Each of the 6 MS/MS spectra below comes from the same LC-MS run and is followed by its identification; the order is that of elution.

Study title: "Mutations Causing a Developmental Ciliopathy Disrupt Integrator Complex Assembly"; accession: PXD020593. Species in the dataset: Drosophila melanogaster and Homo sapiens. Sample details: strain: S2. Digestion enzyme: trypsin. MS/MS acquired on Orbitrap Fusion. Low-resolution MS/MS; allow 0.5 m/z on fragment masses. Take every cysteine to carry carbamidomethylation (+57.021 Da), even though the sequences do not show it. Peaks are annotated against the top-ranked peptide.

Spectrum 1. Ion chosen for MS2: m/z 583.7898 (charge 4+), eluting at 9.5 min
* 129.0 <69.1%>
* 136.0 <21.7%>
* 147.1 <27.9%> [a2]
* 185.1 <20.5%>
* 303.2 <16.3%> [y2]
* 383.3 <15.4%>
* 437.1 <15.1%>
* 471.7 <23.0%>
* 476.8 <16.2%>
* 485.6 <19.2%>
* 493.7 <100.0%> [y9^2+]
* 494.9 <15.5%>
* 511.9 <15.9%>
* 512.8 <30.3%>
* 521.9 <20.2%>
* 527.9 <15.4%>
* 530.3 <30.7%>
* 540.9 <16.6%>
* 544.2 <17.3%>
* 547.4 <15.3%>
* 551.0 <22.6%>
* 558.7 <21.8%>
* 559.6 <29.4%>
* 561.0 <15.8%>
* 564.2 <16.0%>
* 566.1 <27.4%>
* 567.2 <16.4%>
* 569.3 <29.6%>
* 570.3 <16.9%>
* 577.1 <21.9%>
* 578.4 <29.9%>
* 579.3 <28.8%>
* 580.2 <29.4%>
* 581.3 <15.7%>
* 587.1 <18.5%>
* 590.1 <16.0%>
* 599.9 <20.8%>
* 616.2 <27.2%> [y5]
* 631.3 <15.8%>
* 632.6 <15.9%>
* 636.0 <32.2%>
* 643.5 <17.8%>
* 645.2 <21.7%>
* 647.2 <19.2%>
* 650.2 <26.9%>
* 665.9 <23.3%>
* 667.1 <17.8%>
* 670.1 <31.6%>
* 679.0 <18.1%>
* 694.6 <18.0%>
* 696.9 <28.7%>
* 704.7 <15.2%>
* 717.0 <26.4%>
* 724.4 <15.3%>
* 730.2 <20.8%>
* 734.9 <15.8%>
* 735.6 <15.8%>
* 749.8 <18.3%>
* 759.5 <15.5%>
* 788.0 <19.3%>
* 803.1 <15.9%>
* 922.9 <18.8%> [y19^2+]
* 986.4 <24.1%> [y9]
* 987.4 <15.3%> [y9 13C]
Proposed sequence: SSNAKPGATGTATTTPSGEPTDKR (90%)
Modified residues: none

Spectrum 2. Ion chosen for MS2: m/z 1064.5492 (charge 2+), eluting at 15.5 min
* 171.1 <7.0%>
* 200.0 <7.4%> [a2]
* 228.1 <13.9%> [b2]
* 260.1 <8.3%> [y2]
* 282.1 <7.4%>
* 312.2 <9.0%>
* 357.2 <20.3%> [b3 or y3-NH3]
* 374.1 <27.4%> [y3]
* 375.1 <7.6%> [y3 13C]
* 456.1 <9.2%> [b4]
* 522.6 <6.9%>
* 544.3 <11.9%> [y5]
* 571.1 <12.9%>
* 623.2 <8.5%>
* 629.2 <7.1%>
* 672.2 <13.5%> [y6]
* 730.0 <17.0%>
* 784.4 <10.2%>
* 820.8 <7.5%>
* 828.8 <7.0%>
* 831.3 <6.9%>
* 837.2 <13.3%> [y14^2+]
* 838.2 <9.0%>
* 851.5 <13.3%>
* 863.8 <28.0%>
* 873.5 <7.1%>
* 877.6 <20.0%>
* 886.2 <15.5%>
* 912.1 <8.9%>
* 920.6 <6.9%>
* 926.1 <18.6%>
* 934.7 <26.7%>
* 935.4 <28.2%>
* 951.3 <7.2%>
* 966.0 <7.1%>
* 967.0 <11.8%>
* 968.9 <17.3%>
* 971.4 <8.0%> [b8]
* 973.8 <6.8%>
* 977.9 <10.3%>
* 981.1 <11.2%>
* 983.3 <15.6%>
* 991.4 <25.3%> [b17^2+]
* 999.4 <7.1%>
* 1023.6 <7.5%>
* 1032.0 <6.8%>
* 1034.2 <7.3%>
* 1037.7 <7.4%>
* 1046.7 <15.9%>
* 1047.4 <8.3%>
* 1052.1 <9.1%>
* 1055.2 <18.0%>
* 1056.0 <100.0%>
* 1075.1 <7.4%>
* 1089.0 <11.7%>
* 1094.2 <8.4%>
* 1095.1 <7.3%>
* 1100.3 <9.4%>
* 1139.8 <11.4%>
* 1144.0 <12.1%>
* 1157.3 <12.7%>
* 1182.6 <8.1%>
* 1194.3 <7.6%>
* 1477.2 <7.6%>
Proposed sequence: LNEVEEKERAEEQGINLK (99%)
Modified residues: none

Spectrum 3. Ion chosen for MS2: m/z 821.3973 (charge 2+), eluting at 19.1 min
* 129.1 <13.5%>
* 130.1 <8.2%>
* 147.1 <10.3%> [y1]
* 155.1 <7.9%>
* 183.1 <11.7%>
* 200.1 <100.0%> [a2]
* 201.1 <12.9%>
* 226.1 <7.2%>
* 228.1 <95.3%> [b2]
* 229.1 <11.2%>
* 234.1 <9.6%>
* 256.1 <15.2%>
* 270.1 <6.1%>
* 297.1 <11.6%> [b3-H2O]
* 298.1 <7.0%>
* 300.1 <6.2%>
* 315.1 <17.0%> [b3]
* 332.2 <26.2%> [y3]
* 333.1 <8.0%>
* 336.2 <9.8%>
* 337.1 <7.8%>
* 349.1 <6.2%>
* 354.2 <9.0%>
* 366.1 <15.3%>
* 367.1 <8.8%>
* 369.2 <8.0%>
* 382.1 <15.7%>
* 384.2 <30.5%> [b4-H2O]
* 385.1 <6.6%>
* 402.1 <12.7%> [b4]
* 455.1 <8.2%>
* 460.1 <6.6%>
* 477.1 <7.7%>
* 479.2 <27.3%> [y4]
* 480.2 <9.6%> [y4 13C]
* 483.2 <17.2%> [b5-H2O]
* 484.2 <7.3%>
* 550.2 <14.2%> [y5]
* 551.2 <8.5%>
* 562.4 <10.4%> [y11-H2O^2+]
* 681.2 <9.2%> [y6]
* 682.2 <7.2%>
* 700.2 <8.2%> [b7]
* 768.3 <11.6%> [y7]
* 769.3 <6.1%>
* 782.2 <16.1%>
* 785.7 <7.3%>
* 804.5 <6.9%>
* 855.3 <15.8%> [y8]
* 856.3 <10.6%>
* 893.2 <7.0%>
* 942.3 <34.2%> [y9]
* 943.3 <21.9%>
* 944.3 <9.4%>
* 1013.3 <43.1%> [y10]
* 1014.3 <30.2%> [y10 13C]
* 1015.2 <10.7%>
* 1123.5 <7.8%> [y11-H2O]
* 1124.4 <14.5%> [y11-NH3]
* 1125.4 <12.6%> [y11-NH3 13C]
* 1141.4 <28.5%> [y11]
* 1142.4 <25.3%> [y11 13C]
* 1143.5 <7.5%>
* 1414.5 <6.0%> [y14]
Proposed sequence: NISSVQASSSMAFGQK (99%)
Modified residues: none

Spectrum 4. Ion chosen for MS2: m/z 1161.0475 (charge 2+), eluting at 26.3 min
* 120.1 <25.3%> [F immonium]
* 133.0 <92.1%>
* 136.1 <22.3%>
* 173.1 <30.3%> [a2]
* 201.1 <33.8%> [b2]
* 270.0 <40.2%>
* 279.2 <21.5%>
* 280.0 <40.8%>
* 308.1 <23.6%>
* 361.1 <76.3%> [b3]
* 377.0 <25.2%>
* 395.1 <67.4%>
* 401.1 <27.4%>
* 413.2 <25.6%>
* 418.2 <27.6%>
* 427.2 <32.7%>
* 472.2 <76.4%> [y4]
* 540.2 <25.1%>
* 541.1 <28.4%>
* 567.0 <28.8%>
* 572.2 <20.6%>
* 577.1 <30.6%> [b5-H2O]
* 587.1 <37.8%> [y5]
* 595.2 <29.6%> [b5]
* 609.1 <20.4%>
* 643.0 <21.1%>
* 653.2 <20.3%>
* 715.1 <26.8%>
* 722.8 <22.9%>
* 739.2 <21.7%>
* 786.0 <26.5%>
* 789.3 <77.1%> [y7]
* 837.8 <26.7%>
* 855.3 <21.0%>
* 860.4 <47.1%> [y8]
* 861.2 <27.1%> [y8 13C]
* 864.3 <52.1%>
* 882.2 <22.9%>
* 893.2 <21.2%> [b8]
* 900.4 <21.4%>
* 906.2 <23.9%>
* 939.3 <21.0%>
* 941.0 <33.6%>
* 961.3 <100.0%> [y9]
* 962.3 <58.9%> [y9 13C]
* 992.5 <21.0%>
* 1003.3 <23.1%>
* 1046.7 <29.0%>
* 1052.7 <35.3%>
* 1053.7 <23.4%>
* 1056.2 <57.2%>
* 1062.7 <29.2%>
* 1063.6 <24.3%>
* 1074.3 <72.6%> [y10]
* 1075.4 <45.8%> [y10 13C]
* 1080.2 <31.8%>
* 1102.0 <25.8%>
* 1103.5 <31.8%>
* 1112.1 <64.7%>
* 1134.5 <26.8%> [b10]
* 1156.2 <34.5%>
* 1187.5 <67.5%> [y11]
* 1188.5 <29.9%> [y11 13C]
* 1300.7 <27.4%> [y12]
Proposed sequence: SLCFSPNSQLLLTASDDGHMK (99%)
Modified residues: only the fixed ones

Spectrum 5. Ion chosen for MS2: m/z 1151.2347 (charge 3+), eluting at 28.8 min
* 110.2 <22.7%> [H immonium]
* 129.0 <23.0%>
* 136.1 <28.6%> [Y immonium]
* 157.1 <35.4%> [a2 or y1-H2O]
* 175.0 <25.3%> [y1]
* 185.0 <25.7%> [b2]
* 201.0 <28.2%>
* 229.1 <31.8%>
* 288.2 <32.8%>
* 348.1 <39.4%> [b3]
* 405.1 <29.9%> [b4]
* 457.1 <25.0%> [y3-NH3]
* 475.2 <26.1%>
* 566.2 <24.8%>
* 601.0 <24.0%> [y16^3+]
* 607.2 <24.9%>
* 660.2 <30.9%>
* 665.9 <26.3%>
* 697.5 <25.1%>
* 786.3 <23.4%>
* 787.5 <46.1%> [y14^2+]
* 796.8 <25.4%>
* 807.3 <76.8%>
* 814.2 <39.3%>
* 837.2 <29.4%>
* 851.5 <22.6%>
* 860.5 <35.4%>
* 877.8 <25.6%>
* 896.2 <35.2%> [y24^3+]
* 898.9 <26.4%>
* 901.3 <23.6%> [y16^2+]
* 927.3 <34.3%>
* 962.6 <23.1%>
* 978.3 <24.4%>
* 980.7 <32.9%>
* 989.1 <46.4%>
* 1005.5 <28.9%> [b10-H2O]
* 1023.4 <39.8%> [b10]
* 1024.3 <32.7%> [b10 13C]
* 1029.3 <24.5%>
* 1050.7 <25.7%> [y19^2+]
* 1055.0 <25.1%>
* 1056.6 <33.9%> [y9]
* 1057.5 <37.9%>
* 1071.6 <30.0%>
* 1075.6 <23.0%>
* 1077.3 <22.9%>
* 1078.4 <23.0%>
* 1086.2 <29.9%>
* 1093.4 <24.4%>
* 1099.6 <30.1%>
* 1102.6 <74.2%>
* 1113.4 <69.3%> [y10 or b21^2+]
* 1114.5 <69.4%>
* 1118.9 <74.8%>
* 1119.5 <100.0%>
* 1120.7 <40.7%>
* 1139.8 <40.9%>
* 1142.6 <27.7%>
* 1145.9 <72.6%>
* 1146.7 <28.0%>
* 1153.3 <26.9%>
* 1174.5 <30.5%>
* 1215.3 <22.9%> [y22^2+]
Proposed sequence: SPYGSSSTQQTLDNGQLNPHLLGPPTAESLWR (90%)
Modified residues: none

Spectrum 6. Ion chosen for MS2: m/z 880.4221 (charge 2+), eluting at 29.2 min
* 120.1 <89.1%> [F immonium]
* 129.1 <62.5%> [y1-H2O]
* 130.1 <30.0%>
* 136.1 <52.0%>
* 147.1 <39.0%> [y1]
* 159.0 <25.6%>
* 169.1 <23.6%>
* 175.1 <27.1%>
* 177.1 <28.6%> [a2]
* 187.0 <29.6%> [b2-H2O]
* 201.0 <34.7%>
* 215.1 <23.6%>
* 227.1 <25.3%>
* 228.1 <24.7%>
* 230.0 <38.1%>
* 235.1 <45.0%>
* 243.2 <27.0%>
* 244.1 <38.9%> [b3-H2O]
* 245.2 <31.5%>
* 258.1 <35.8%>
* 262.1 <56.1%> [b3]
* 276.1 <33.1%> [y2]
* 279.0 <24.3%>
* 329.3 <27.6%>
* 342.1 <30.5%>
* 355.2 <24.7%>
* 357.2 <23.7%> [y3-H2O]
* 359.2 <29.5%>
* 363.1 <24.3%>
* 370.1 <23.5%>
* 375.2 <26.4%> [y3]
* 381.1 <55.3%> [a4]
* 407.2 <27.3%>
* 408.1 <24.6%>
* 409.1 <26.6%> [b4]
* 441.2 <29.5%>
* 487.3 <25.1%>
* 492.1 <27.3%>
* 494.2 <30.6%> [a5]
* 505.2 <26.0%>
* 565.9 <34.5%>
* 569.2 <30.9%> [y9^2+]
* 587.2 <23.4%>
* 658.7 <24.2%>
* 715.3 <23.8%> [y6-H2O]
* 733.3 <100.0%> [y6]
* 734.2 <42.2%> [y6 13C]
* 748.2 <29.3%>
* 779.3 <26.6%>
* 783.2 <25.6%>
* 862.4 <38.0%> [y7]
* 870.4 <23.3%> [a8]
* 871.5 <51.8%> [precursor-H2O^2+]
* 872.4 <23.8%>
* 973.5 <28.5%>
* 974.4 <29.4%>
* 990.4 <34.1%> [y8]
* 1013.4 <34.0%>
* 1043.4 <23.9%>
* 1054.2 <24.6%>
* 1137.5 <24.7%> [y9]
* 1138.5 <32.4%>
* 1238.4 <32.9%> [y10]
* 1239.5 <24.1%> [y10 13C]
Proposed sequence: GFGFITFQEPCTVEK (99%)
Modified residues: only the fixed ones